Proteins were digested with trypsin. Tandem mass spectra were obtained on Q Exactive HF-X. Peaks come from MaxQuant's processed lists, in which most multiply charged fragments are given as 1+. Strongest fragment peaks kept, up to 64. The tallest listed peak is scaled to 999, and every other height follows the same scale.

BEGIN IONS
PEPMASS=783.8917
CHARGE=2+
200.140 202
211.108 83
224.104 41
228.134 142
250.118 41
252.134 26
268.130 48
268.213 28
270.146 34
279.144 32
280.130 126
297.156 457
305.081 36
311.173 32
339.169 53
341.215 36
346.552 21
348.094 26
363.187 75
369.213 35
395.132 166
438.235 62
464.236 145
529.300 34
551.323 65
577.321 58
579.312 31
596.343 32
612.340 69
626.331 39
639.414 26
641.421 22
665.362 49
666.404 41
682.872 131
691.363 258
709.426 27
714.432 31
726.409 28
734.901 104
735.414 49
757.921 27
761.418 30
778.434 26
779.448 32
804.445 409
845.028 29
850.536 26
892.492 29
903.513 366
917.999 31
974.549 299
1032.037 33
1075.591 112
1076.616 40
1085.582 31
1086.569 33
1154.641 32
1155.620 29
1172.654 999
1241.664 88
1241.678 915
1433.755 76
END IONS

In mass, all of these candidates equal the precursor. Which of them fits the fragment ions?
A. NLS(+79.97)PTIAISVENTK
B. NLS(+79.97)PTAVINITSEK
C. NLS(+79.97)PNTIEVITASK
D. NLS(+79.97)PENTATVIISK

Candidate B, NLS(+79.97)PTAVINITSEK. Matched b and y ion counts: 5 for A, 11 for B, 4 for C and 4 for D.

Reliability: near certain, 99%
Matched peaks:
| m/z | ion |
|---|---|
| 200.140 | a2+ |
| 211.108 | b2-NH3+ |
| 228.134 | b2+ |
| 252.134 | int PTA-H2O |
| 270.146 | int PTA |
| 297.156 | b3-H3PO4+ |
| 363.187 | y3+ |
| 369.213 | int PTAV |
| 395.132 | b3+ |
| 464.236 | y4+ |
| 529.300 | y10-H2O++ |
| 577.321 | y5+ |
| 596.343 | int PTAVIN |
| 665.362 | b7-H3PO4+ |
| 691.363 | y6+ |
| 734.901 | p-H3PO4++ |
| 804.445 | y7+ |
| 892.492 | b9-H3PO4+ |
| 903.513 | y8+ |
| 974.549 | y9+ |
| 1075.591 | y10+ |
| 1154.641 | y11-H2O+ |
| 1155.620 | y11-NH3+ |
| 1172.654 | y11+ |
| 1241.678 | y12-H3PO4+ |